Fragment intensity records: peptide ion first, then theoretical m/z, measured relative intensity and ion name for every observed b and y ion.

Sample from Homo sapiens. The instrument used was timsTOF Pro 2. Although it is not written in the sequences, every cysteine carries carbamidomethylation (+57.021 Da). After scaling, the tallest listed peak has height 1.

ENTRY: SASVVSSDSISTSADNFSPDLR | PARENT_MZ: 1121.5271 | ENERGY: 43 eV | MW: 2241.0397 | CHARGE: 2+
# mz	Abundance	assignment
500.283	0.43	y4
587.315	0.70	y5
848.426	1.00	y7
933.452	1.00	b10
1121.522	0.77	y10
1121.532	0.75	b12
1208.564	0.68	b13
1309.602	0.43	y12

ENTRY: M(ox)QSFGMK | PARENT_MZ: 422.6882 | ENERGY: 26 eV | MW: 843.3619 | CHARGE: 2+
# mz	Abundance	assignment
276.101	0.29	b2
278.153	0.22	y2
335.175	0.46	y3
363.133	0.13	b3
482.243	0.39	y4
567.223	0.20	b5
569.275	1.00	y5
697.334	0.59	y6
698.264	0.31	b6

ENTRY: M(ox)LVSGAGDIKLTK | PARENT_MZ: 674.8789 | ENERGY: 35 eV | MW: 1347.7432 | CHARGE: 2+
# mz	Abundance	assignment
261.127	0.17	b2
360.195	1.00	b3
361.245	0.20	y3
447.227	0.18	b4
489.340	0.20	y4
575.286	0.29	b6
602.424	0.26	y5
717.451	0.30	y6
747.334	0.18	b8
774.472	0.45	y7
845.509	0.05	y8
860.418	0.36	b9
902.531	0.31	y9
988.513	0.19	b10
989.563	0.61	y10
1088.631	0.46	y11
1101.597	0.08	b11
1201.715	0.10	y12
1202.645	0.05	b12

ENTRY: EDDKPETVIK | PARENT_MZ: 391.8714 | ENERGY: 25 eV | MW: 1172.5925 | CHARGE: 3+
# mz	Abundance	assignment
260.197	0.77	y2
359.265	0.45	y3
407.755	0.75	y7^2+
460.313	0.41	y4
465.269	0.42	y8^2+
522.782	0.85	y9^2+
589.356	0.46	y5
686.408	1.00	y6

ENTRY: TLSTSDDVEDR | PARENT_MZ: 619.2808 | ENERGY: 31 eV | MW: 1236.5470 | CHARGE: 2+
# mz	Abundance	assignment
290.146	0.04	y2
302.171	0.27	b3
403.219	0.20	b4
419.188	0.18	y3
518.257	0.27	y4
633.284	0.40	y5
748.311	0.41	y6
835.343	0.22	y7
936.391	0.21	y8
1023.423	1.00	y9